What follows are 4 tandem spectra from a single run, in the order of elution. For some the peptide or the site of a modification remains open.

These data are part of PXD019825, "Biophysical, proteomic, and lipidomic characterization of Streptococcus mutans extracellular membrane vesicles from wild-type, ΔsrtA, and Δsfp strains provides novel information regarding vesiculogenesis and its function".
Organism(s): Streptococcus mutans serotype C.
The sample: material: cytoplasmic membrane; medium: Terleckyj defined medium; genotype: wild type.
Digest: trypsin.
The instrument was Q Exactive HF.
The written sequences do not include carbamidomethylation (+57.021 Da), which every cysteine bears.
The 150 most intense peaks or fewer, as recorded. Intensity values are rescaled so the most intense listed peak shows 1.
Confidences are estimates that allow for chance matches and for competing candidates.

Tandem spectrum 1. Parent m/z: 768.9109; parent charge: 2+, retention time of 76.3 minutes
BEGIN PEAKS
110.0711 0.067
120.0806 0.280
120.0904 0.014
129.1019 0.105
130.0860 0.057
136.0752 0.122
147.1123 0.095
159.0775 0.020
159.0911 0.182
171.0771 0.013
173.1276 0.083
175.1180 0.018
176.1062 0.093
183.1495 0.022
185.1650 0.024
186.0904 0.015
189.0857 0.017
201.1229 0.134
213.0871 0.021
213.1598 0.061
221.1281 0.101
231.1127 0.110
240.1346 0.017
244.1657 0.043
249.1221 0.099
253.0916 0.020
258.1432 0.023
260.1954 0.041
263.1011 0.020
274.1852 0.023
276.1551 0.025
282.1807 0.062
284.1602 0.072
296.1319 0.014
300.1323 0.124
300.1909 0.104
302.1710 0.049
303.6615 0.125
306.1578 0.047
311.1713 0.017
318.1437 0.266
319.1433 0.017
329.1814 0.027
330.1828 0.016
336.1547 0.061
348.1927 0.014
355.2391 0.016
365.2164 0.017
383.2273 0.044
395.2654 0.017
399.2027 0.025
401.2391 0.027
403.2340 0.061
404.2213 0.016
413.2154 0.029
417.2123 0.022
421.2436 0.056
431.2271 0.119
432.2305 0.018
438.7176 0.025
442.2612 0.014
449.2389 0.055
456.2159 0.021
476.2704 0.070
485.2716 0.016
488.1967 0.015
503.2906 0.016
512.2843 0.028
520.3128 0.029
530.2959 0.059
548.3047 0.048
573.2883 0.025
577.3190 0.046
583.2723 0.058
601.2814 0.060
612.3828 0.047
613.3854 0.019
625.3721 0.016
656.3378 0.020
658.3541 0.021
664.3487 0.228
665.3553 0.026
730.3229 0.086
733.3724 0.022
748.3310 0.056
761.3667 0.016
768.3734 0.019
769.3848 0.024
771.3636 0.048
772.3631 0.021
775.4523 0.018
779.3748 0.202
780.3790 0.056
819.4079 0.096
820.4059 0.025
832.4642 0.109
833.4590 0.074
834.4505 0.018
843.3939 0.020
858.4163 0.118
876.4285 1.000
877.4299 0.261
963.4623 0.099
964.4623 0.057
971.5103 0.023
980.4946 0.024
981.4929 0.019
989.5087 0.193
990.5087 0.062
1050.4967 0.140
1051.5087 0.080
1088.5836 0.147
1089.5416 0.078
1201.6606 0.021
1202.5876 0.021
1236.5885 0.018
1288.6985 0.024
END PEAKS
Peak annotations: 876.4285 = y8, 120.0806 = immonium F, 318.1437 = b3-H2O, 877.4299 = y8 M+1, 664.3487 = y6, 779.3748 = y7, 989.5087 = y9, 1088.5836 = y10, 201.1229 = int SI, 431.2271 = b4-H2O, 858.4163 = y8-H2O, 231.1127 = b2-H2O, 129.1019 = y1-H2O, 300.1909 = int SIV, 221.1281 = a2, 249.1221 = b2, 147.1123 = y1, 173.1276 = int SI-CO, 284.1602 = int TSI-H2O, 476.2704 = y4, 990.5087 = y9 M+1, 282.1807 = int SIV-H2O, 213.1598 = int IV, 336.1547 = b3, 601.2814 = int PN[+0.9840]STSI, 530.2959 = b5-H2O, 130.0860 = y1-NH3, 780.3790 = y7 M+1, 421.2436 = a4, 449.2389 = b4, 302.1710 = int TSI, 548.3047 = b5, 577.3190 = y5, 520.3128 = a5, 401.2391 = int TSIV, 665.3553 = y6 M+1, 438.7176 = y8 2+, 276.1551 = y2, 1288.6985 = y12, 185.1650 = int IV-CO, 258.1432 = y2-H2O, 971.5103 = y9-H2O, 213.0871 = int PN[+0.9840], 1201.6606 = y11, 432.2305 = b4-H2O M+1, 189.0857 = int TS, 761.3667 = y7-H2O, 488.1967 = int PN[+0.9840]STS, 171.0771 = int TS-H2O
Putative IDs:
* FTSIVLPN[+0.9840]STSIEK, probability 99%
Modified residues: deamidation on N8 | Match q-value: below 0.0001 | Source protein: ATP-dependent zinc metalloprotease FtsH (ftsH, A0AAX1K1F0) | Precursor neutral mass: 1535.807 Da | Order not shown by the fragments: F1-T2, S11-I12

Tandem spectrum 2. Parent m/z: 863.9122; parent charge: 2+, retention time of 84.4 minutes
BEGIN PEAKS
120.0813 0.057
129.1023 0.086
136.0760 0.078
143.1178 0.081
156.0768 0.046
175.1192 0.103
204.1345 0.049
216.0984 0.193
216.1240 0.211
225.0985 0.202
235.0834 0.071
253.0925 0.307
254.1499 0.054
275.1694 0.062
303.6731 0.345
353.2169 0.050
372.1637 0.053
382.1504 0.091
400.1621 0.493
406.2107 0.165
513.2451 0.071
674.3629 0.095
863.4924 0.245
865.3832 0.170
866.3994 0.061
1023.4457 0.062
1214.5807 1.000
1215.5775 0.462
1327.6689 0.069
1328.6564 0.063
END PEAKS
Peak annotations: 1214.5807 = y10, 400.1621 = b3, 1215.5775 = y10 M+1, 253.0925 = b2, 225.0985 = a2, 175.1192 = y1, 674.3629 = y5, 382.1504 = b3-H2O, 235.0834 = b2-H2O, 513.2451 = b4, 1327.6689 = y11, 120.0813 = immonium F, 372.1637 = a3
Putative IDs:
* N[+0.9840]HFIPQAEDWEALR, probability 90%
Modified residues: deamidation on N1 | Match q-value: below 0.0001 | Source protein: Ribonucleoside-diphosphate reductase (nrdE, A0AAX1K5T3) | Precursor neutral mass: 1725.810 Da | Order not shown by the fragments: N1-H2, P5-D9, W10-L13

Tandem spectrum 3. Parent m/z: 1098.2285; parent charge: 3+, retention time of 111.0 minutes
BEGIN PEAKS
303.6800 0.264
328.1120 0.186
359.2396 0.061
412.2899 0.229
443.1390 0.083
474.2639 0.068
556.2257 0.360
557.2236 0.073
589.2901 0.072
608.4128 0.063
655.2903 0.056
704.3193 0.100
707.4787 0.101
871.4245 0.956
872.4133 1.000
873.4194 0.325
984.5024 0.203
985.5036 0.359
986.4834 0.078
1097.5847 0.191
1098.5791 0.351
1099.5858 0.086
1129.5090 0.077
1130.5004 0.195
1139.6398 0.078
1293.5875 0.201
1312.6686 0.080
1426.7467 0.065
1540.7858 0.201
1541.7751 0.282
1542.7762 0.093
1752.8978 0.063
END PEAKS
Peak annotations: 872.4133 = y8, 556.2257 = int PDDID, 985.5036 = y9, 873.4194 = y8 M+1, 412.2899 = b4, 1540.7858 = b15, 1293.5875 = y24 2+, 328.1120 = int DPD, 707.4787 = b7, 704.3193 = y6, 443.1390 = int DPDD, 1312.6686 = y12, 1139.6398 = b11, 557.2236 = int PDDID M+1, 589.2901 = y5, 474.2639 = y4, 1752.8978 = b17, 608.4128 = b6, 359.2396 = y3, 655.2903 = int PDDIDV
Putative IDs:
* KLGIPVVAM[+15.9949]VDTNADPDDIDVIIPAN[+0.9840]DDAIR, probability 80%
* KLGIPVVAM[+15.9949]VDTN[+0.9840]ADPDDIDVIIPANDDAIR, probability 5%
Source protein: Small ribosomal subunit protein uS2 (rpsB, Q8DS11) | Precursor neutral mass: 3291.664 Da

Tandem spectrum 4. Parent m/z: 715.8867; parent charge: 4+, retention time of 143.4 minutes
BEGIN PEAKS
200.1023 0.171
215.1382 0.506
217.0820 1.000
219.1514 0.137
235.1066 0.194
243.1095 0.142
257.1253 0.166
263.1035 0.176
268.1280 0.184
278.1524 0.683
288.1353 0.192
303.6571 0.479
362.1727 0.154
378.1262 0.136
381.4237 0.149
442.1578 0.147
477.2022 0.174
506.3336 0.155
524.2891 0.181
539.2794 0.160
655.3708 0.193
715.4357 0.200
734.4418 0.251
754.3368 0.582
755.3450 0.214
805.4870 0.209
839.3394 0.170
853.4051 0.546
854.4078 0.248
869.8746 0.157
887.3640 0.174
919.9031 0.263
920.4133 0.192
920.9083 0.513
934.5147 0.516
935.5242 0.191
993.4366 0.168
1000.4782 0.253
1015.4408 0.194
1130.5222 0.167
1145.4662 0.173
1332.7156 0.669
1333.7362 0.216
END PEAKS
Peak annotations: 1332.7156 = y12, 934.5147 = y8, 215.1382 = b2, 734.4418 = y6, 805.4870 = y7, 655.3708 = b7, 935.5242 = y8 M+1, 539.2794 = b6-NH3, 506.3336 = y4, 362.1727 = int DVF, 243.1095 = int ANG
Putative IDs:
* TLVANGVIAVSEGANMPSTLEAIDVFLK selected as M+1, probability 85%
Modified residues: none | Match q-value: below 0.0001 | Source protein: Glutamate dehydrogenase (gdhA, A0AAX1K488) | Precursor neutral mass: 2859.518 Da (M+1 peak) | Order not shown by the fragments: T1-L2, V3-V7, I8-M16, P17-L20, I23-D24, V25-K28